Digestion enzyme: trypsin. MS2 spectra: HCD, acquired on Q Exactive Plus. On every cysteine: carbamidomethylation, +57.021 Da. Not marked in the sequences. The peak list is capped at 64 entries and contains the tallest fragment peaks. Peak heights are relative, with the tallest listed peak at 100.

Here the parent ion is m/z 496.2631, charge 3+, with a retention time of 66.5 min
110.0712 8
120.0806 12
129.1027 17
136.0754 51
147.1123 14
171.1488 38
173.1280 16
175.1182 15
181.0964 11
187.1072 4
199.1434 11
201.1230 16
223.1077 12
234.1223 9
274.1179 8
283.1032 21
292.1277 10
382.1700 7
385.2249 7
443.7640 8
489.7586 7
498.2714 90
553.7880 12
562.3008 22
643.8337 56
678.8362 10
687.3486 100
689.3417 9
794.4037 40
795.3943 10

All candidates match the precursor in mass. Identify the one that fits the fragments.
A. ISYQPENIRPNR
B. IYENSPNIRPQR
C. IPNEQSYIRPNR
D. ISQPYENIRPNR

Selected: A, ISYQPENIRPNR. b and y ions that find a matching peak: 7 for A, 2 for B, 2 for C and 5 for D.

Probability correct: 99%
What each peak is: 136.0754 (immonium Y), 173.1280 (a2), 175.1182 (y1), 201.1230 (b2), 292.1277 (int(YQ)), 385.2249 (y6²⁺), 489.7586 (y8-NH3²⁺), 498.2714 (y8²⁺), 553.7880 (y9-NH3²⁺), 562.3008 (y9²⁺), 643.8337 (y10²⁺), 678.8362 (y11-NH3²⁺), 687.3486 (y11²⁺)